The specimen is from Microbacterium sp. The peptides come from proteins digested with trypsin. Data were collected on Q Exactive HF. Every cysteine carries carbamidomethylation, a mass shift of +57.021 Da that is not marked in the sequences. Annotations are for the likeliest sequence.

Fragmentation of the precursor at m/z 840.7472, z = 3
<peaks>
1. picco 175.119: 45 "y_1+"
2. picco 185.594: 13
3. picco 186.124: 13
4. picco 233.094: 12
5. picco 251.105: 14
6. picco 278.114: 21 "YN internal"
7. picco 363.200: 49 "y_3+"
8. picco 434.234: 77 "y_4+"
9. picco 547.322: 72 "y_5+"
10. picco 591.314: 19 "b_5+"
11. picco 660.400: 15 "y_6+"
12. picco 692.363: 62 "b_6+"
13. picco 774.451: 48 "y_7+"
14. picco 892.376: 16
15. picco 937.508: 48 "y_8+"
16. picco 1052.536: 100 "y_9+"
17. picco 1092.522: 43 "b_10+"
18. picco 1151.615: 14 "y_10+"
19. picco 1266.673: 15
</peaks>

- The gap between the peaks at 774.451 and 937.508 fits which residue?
  The spacing comes out at 163.057. That corresponds to tyrosine (Y), residue mass 163.063.

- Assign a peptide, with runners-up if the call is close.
  KYEGLTPSTDYNVDYNLLASTR
ID confidence: firm